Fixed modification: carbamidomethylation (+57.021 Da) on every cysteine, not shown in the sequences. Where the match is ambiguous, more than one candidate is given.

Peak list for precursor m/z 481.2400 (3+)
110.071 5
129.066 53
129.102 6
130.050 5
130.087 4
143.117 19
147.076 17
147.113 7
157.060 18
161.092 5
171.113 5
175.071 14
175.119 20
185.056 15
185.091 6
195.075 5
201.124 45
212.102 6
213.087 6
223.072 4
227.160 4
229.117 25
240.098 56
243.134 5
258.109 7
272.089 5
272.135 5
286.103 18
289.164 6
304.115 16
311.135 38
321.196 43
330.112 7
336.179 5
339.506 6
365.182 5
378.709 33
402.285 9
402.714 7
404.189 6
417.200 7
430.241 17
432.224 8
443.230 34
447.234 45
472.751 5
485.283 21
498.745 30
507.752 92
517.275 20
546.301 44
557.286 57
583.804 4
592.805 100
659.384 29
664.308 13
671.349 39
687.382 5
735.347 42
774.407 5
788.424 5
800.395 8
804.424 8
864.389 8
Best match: EQAVEEDRPVGGR [99%]
Modifications: none
Chemical formula: C58H96N20O23
Precursor error: +1.7 ppm
Share of listed intensity explained: 53%
Backbone bonds with an ion: 9 of 12
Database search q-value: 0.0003
Source protein: Golgi membrane protein 1 (GOLM1, A0A8P0N4I4)
Residues: 294-306
Taxon: Canis lupus
Annotation:
- 143.117: AV-CO internal
- 171.113: AV internal
- 175.119: y1
- 201.124: VE-CO internal
- 229.117: VE internal
- 240.098: b2-H2O
- 258.109: b2
- 272.135: y3-NH3
- 289.164: y3
- 311.135: b3-H2O
- 321.196: y6^2+
- 378.709: y7^2+
- 443.230: y8^2+
- 485.283: y5
- 498.745: y9-H2O^2+
- 507.752: y9^2+
- 557.286: y10^2+
- 583.804: y11-H2O^2+
- 592.805: y11^2+
Likely interfering peptide: SSELVSANR, charge 2, m/z 481.75; its peaks: b2 175.071, b3 304.115, b4 417.200, y4 447.234, y5 546.301, y6 659.384, y7 788.424

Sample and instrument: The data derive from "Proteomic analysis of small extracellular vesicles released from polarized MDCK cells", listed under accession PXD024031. The analysed material came from Canis lupus familiaris. Sample details: strain: MDCK; material: small extracellular vesicles (100,000 g pellet) from conditioned medium; medium: culture medium without fetal bovine serum. Protease: trypsin. Instrument of acquisition: Q Exactive.